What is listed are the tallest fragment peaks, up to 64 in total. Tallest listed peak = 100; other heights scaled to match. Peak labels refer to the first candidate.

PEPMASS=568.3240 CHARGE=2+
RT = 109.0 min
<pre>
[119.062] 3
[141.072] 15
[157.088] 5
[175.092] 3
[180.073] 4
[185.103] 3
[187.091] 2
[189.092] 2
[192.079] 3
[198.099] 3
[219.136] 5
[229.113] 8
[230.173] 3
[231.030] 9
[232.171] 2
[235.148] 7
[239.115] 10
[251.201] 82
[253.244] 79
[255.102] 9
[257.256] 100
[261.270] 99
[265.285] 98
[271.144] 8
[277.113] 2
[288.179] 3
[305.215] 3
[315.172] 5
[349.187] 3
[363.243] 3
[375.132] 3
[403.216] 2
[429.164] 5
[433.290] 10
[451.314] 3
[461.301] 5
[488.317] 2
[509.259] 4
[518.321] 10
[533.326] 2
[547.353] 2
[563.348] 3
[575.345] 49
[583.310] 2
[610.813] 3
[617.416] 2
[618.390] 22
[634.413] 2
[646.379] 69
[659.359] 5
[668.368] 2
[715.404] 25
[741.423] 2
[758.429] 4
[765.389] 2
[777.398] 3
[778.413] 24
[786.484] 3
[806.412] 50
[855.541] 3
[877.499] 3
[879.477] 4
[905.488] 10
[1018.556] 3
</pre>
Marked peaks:
b2: 461.301
b3: 518.321
b4: 575.345
b5: 646.379
b6: 806.412
b7: 905.488
b8: 1018.556
a6: 778.413
tag ion: 305.215
Candidates:
1. (tmtpro)-GVGGAC(cam)VLV	secure
PTMs: a TMTpro tag on the N-terminus and carbamidomethylation on C6
Formula: C43[13C]7H87N11[15N]2O14S
Monoisotopic mass: 1134.6392 Da
Share of listed intensity explained: 24%
Specificity: one end was not made by the enzyme
Order not fixed by the main ion series: G1-V2

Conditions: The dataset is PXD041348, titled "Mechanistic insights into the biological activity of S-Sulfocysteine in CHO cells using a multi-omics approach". This one is from Cricetulus griseus. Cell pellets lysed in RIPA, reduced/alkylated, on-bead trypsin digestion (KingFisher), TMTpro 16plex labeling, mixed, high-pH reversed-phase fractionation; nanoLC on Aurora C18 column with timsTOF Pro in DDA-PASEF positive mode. Proteins were cut into peptides with trypsin. Tandem mass spectra were obtained on timsTOF Pro.